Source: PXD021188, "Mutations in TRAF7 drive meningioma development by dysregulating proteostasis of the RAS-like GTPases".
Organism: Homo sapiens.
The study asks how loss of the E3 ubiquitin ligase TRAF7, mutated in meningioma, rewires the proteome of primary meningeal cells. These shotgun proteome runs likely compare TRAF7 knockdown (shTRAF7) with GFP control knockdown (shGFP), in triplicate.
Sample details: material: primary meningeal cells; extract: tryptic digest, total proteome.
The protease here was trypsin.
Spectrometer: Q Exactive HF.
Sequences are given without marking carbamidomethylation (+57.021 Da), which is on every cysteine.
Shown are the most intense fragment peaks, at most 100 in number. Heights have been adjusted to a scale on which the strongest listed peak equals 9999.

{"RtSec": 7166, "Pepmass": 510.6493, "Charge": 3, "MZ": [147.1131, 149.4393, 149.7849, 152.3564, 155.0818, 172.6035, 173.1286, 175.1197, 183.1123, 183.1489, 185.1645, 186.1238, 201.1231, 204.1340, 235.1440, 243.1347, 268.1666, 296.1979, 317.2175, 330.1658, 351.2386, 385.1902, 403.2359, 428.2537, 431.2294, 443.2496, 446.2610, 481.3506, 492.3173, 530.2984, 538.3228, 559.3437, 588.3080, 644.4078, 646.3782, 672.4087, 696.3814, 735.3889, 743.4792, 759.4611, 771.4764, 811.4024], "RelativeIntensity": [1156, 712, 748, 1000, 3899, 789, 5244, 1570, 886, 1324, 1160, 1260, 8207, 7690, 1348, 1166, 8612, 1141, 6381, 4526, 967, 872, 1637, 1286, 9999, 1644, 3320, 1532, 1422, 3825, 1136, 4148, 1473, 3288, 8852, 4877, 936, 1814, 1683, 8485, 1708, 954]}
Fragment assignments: {"int. PGIY": 431.23, "y6": 646.38, "int. IPG": 268.17, "y7": 759.46, "y2": 204.13, "y3": 317.22, "b6": 672.41, "int. SLE": 330.17, "y5": 559.34, "int. PGIYV": 530.30, "y4": 446.26, "b7": 771.48, "a7": 743.48, "int. LSLE": 443.25, "b5-NH3": 492.32, "y4-H2O": 428.25, "y2-H2O": 186.12, "y1": 147.11}
Shortlist:
1. KIPGIYVLSLEIGK (0.99)
Mods: none; Calculated mass: 1528.9229 Da; Explained intensity: 65%; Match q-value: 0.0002; Protein's organism: Homo sapiens; Precursor neutral mass: 1528.926 Da; Residues the ladder does not order: K1-Y6